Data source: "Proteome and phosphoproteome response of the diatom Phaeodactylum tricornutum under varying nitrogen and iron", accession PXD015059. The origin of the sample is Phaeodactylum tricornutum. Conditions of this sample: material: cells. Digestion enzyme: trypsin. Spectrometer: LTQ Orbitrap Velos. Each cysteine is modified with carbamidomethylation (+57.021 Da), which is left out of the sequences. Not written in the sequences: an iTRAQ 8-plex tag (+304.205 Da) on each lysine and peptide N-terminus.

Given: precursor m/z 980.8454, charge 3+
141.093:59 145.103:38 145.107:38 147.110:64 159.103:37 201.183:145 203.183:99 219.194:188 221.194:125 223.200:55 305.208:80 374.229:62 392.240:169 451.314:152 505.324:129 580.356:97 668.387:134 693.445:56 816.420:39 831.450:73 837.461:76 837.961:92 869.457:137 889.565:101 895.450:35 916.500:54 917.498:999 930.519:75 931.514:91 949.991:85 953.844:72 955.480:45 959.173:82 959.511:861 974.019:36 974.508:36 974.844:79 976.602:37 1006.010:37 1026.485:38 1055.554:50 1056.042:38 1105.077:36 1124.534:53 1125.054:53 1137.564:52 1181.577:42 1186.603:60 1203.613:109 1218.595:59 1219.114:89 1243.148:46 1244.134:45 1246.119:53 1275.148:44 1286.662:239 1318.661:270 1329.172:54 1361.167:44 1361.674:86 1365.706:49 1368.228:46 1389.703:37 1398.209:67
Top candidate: SIYYVTGDGRENASM(+15.99)SPVIEK (0.99)
Mods: oxidation on M15; Calculated mass: 2939.5160 Da; Mass error: -0.6 ppm; Matched intensity: 42%; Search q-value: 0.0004; From protein: Heat shock protein Hsp90 (HSP90, B7GEF7); Location: 509-529; Measured neutral mass: 2939.514 Da
Assigned peaks:
- y1, 451.314
- y2, 580.356
- y3, 693.445
- y5, 889.565
- y6, 976.602
- y13^2, 869.457
- y15^2, 955.480
- y16^2, 1006.010
- y17^2, 1055.554
- y19^2, 1218.595
- y20^2, 1275.148
- b1, 392.240
- b2, 505.324
- b3, 668.387
- b4, 831.450
- b5, 930.519
- b8, 1203.613
- b16^2, 1026.485
- b18^2, 1124.534
- y13-64^2, 837.461
- y19-64^2, 1186.603
- y20-64^2, 1243.148
- p-64^3, 959.511
- p-18^3, 974.844
- y13-64^2 isotope, 837.961